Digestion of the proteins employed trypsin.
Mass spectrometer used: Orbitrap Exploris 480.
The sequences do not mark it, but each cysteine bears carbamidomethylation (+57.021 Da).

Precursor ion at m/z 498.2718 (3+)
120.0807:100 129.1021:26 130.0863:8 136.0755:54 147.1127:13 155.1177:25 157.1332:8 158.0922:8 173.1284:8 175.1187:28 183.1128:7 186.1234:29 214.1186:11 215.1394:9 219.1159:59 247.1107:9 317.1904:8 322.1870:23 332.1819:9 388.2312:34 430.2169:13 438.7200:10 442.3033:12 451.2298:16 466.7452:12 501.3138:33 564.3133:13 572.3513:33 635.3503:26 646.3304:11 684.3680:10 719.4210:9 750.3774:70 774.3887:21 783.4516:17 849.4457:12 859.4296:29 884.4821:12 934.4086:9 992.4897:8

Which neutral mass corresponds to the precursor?
1491.794 Da, where the mass equals 3 times (m/z − 1.00728).

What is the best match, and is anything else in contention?
  LDRFNQFAIAAAR: confident, 99%

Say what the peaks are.
120.0807	imm(F)
158.0922	y1-NH3
175.1187	y1
214.1186	AAA internal
317.1904	y3
388.2312	y4
501.3138	y5
572.3513	y6
646.3304	b5
719.4210	y7
774.3887	b6
992.4897	b8
Probably mixed in: M[+15.9949]VDAIEFR, charge 2, m/z 498.74; its peaks: b2 247.1107, y2 322.1870, y3 451.2298, y4 564.3133, y5 635.3503, y6 750.3774, y7 849.4457